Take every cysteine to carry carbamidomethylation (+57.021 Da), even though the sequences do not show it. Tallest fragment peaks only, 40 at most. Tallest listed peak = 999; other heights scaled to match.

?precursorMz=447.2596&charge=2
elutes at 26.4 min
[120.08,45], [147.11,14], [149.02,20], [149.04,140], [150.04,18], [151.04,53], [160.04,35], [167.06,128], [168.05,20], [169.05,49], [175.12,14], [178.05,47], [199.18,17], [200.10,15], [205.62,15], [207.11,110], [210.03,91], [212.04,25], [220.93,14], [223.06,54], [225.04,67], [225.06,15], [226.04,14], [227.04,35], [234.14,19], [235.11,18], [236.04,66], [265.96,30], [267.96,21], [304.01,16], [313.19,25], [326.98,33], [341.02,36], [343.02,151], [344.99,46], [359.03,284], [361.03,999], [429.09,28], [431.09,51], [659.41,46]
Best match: SFAQLISK
Estimated probability: 90%
Monoisotopic mass: 892.5018 Da
Precursor error: +3.2 ppm
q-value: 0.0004
Protein's organism: Homo sapiens
Residues whose order the peaks leave open: S1-F2, A3-I6
Ion assignments: y1 at 147.11, y2 at 234.14, y6 at 659.41, b2 at 235.11, a2 at 207.11, F immonium at 120.08

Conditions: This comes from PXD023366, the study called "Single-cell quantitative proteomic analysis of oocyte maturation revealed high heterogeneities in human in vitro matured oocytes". Source species: Homo sapiens. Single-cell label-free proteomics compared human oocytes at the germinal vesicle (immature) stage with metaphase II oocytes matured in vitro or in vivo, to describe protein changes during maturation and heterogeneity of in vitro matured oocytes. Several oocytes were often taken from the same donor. Recorded for this sample: material: oocyte (single cell); time: germinal vesicle stage; treatment: none (immature). The digesting enzyme was trypsin. Instrument: Q Exactive HF (fragmentation by HCD).